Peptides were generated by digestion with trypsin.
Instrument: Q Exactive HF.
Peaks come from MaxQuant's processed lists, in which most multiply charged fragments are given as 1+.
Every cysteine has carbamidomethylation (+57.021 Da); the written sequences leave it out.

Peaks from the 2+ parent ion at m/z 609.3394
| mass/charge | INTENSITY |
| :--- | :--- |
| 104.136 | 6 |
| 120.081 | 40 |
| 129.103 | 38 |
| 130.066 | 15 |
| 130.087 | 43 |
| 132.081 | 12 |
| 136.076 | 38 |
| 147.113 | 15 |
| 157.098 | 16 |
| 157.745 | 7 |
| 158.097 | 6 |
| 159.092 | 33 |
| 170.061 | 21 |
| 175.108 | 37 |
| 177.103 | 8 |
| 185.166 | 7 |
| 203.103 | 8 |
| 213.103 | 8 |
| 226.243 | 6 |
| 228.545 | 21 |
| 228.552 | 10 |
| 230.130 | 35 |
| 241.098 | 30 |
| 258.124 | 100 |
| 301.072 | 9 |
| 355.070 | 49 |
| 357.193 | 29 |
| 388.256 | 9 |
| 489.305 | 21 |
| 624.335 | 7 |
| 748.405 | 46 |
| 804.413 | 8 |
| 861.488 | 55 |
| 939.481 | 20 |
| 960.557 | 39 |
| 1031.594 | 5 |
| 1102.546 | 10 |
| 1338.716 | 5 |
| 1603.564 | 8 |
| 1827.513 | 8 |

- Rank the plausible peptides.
  1) WAVLCVTGLAK [confident, 99%]

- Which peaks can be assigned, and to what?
  b2+ = 258.124 | y8+ = 861.488 | y7+ = 748.405 | y1-NH3+ = 130.087 | y9+ = 960.557 | y1-H2O+ = 129.103 | a2+ = 230.130 | immonium W = 159.092 | b3+ = 357.193 | y5+ = 489.305 | y1+ = 147.113 | y4+ = 388.256 | y10+ = 1031.594

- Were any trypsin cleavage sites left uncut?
  Count: 0.

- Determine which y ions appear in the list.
  y1, y4, y5, y7, y8, y9 and y10.